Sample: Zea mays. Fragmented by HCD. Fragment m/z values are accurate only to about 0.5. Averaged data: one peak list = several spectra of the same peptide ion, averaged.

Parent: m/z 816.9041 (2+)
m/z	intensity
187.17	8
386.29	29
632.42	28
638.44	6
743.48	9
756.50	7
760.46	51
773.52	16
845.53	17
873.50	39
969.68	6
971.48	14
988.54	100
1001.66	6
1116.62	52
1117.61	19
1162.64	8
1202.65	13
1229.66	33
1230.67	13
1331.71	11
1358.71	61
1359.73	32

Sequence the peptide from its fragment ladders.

The precursor sits at m/z 816.9041 with charge 2+, so the neutral mass is 1631.794 Da.

y ladder as read from the C-terminus, with water plus a proton (19.018) as the base:
y? 760.46: +741.44 = residues left unassigned
y? 873.50: +113.04 = L/I
y? 1001.66: +128.16 = K/Q
Taking the last y ion from MH+ leaves 631.14 = residues left unassigned

b ions: N-terminus first, starting mass one proton (1.007):
b? 632.42: +631.41 = residues left unassigned
b? 988.54: +356.12 = residues left unassigned
b? 1116.62: +128.08 = K/Q
b? 1229.66: +113.04 = L/I
b? 1358.71: +129.05 = E
Difference between MH+ less water and the last b ion: 256.08 = perhaps K/Q + K/Q

Given the precursor mass, the b ion at 988.54 and the y ion at 760.46 break bonds that are 115.19 apart: D

Sequence with mass gaps: <631.41>(K/Q)LD(K/Q)LE<256.08>. I and L are not distinguished.

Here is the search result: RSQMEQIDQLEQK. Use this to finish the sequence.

The gap of 631.41 is RSQME, calculated 631.275.
The gap of 256.08 is QK, calculated 256.154.
Calculated mass 1631.794 Da; observed 1631.794 Da.

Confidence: near certain
Fragment matches:
- 386.29: y3-H2O
- 632.42: b5
- 743.48: y6-NH3 or b6-NH3
- 760.46: y6
- 845.53: a7
- 873.50: y7
- 971.48: b8-NH3
- 988.54: b8
- 1001.66: y8
- 1116.62: b9
- 1117.61: b9 13C
- 1229.66: b10
- 1230.67: b10 13C
- 1358.71: b11
- 1359.73: b11 13C